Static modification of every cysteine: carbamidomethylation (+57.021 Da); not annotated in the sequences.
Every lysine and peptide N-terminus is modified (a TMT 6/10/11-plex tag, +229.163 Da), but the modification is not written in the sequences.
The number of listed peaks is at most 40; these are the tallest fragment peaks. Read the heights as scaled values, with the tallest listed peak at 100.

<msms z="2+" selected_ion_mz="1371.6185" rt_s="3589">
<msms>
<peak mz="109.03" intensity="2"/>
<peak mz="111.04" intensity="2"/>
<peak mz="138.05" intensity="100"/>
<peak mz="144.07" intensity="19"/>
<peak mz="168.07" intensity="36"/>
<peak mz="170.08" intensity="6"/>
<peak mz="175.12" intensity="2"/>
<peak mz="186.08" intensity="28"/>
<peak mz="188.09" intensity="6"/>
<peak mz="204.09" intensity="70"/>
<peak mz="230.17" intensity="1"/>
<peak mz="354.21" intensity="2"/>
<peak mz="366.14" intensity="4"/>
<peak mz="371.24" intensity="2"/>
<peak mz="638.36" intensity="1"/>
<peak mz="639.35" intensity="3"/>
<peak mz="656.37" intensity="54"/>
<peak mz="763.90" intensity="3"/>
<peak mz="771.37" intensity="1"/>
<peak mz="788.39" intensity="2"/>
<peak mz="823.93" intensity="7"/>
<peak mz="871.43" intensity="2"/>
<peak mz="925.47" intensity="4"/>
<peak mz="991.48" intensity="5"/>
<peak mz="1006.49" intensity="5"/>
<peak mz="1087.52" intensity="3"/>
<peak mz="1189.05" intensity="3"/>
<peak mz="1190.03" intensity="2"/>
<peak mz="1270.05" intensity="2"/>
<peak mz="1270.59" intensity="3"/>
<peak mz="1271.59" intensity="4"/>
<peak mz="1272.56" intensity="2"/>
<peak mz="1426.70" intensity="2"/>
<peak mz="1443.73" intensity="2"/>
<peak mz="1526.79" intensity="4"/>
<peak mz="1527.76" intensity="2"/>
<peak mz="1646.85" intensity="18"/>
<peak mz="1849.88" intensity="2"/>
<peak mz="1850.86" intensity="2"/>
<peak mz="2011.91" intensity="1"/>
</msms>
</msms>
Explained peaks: 175.12 y1 | 371.24 y3 | 656.37 y6 | 788.39 b5 | 354.21 y3-17 | 638.36 y6-18 | 639.35 y6-17 | 771.37 b5-17 | 138.05 HexNAc fragment | 144.07 HexNAc fragment | 168.07 HexNAc-2H2O | 186.08 HexNAc-H2O | 204.09 HexNAc | 366.14 HexHexNAc | 823.93 Y1^2 | 925.47 Y2^2 | 1006.49 Y3^2 | 1087.52 Y4^2 | 1646.85 Y1 | 230.17 tag ion
Assignment: EN(HexNAc4Hex3)ISDPTSPVR
Probability: 0.90
Close rivals: none close
Modified residues: an N-glycan of composition HexNAc4Hex3 on N2 | Chemical formula: C108[13C]4H185N20[15N]O57 | Calculated mass: 2741.2328 Da | Share of listed intensity explained: 87% | Bonds covered: 3 of 10 | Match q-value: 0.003 | Order not fixed by the main ion series: E1-D5, P6-S8, P9-V10

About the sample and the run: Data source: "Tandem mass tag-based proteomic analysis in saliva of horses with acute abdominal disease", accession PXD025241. Sampled organism(s): Equus caballus. Sample details: material: saliva; mixed conditions: acute abdominal disease and healthy horses with pooled internal standard. Proteins were cut into peptides with trypsin. Instrument for these spectra: Q Exactive Plus.